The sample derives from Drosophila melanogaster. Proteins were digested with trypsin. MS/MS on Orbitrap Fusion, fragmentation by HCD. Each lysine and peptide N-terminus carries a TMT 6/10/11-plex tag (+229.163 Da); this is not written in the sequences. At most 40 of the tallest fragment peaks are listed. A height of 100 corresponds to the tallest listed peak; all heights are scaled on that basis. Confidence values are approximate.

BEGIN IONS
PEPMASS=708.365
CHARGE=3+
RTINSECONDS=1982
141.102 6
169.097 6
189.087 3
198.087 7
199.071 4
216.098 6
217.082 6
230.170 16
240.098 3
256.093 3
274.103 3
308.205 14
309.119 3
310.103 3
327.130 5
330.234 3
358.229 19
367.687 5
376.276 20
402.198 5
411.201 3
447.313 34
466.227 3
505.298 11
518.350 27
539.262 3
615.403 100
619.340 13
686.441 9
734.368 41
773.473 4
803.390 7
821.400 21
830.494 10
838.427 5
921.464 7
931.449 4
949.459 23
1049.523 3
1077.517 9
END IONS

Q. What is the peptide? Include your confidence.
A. QFNDSQQSEGSAPAAK (confident, 99%)

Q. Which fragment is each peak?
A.
141.10  internal AP-CO
169.10  internal AP
189.09  internal SE-CO
198.09  internal SQ-H2O
199.07  internal SE-H2O
216.10  internal SQ
217.08  internal SE
230.17  tag ion
256.09  internal SEG-H2O
274.10  internal SEG
308.21  y4++
330.23  a1+
358.23  b1+
376.28  y1+
447.31  y2+
505.30  b2+
518.35  y3+
615.40  y4+
619.34  b3+
686.44  y5+
734.37  b4+
773.47  y6+
803.39  b5-H2O+
821.40  b5+
830.49  y7+
921.46  a6+
931.45  b6-H2O+
949.46  b6+
1049.52  a7+
1077.52  b7+